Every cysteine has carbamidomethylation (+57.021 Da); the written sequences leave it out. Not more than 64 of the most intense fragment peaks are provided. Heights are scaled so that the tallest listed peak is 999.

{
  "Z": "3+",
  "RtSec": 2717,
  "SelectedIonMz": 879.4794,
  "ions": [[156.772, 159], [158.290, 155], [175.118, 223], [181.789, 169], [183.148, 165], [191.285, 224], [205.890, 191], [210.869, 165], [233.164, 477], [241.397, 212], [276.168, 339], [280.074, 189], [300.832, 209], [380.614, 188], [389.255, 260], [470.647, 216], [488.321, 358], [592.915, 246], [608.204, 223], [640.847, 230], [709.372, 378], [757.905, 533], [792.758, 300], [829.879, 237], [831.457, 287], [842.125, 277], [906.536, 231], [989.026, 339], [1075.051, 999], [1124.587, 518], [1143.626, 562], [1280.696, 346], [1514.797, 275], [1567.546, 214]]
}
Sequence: IFKVGDTVVYPHHGAALIEAIETR, probability 90%
Monoisotopic mass: 2635.4122 Da | Mass error: +1.6 ppm | Bonds covered: 11 of 23 | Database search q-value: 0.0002 | Source protein: RNA polymerase-binding transcription factor CarD (carD, A0R561) | Taxon: Mycolicibacterium smegmatis
Matched peaks: {"175.118": "y1", "233.164": "a2", "276.168": "y2", "389.255": "b3", "488.321": "b4", "640.847": "y12++", "709.372": "y13++", "757.905": "y14++", "792.758": "y22+++", "831.457": "y7", "989.026": "y18++", "1075.051": "y20++", "1124.587": "y21++", "1143.626": "y11", "1280.696": "y12", "1514.797": "y14"}

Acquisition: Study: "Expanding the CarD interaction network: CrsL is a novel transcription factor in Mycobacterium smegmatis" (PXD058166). Taxonomy: Mycolicibacterium smegmatis. The sample: material: cells; genotype: CarD-FLAG; treatment: anhydrotetracycline induction; dose: 1 ng/mL anhydrotetracycline; time: exponential phase (6 h); medium: Middlebrook 7H9 with 0.2% glycerol and 0.05% Tween 80; extract: anti-FLAG immunoprecipitation eluate. Digestion enzyme: trypsin. The instrument in this experiment was Orbitrap Fusion Lumos; ions were fragmented by HCD.